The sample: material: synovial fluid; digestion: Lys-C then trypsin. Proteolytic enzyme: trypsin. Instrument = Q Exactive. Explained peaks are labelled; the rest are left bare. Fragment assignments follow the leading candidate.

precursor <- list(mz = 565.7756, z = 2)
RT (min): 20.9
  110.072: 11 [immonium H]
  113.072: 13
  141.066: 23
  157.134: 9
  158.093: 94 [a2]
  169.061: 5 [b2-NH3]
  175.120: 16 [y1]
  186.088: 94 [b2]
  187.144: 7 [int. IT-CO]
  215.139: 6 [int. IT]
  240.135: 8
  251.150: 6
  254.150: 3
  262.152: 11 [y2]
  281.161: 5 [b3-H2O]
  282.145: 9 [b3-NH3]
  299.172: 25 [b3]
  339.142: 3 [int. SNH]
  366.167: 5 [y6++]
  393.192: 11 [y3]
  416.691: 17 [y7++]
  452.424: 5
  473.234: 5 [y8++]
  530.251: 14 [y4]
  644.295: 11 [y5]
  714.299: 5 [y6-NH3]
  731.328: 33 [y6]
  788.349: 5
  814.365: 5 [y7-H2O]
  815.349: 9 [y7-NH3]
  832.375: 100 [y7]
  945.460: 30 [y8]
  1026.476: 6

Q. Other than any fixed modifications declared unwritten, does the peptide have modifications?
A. None to report.

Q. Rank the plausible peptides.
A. NAITSNHMSR
Reliability: 0.99
Runners-up: none